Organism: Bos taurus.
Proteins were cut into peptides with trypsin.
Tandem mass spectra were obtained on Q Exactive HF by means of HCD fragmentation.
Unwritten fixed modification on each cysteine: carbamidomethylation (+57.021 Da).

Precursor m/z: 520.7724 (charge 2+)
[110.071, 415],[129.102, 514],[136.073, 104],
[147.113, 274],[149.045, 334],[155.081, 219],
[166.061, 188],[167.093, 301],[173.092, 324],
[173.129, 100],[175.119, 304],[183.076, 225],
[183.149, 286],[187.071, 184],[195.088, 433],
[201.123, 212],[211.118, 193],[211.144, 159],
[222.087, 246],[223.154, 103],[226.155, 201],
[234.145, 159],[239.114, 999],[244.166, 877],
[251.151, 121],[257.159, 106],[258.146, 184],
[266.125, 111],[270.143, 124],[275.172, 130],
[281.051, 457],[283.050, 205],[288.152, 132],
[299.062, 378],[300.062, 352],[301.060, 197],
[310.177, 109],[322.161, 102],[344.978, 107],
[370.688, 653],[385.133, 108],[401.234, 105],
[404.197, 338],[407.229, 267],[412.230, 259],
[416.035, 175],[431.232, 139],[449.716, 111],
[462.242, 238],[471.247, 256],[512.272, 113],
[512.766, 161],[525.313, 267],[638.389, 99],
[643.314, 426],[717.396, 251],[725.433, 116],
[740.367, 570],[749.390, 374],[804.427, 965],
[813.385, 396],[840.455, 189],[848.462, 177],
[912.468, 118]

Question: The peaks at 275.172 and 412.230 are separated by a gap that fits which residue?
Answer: The match is histidine (H): gap 137.058, residue mass 137.059.

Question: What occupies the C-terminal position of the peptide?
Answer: The residue is lysine (K).

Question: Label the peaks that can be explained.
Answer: y1-H2O 129.10; immonium H 110.07; a2 173.09; y1 147.11; y4 525.31; y3 412.23; b2-H2O 183.08; y7 840.46; y2-NH3 258.15; y2 275.17; y6 725.43; b4-H2O 385.13; y2-H2O 257.16; y5 638.39

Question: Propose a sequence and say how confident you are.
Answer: EADSILHQK - 0.99

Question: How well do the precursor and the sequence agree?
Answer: The computed m/z is 520.7722; the error is therefore +0.4 ppm.